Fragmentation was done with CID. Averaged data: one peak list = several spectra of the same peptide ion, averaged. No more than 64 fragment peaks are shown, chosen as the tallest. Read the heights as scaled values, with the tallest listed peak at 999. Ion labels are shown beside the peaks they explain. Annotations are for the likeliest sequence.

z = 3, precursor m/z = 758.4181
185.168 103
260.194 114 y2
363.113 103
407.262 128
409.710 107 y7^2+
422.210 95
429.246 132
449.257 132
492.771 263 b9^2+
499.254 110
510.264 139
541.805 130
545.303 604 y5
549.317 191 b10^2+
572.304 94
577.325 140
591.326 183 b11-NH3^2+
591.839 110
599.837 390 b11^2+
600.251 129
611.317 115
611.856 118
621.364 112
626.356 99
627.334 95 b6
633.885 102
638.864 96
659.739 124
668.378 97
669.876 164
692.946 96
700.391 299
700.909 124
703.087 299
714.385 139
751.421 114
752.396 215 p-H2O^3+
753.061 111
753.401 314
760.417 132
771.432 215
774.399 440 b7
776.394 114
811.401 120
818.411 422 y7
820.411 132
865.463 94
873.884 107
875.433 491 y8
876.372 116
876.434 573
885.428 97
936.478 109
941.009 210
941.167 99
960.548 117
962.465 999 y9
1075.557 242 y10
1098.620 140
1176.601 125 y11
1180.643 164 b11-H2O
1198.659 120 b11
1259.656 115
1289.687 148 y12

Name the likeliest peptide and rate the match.
- KEGLAQFPLLTLSGC[Carbamidomethyl]LPGMIK	99%

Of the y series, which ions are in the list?
y2, y5, y7, y8, y9, y10, y11 and y12.

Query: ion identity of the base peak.
m/z 962.465 corresponds to y9, i.e. the last 9 residues (SGCLPGMIK), charge 1+.

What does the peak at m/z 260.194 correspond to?
m/z 260.194 represents y2, namely the last 2 residues (IK), charge 1+.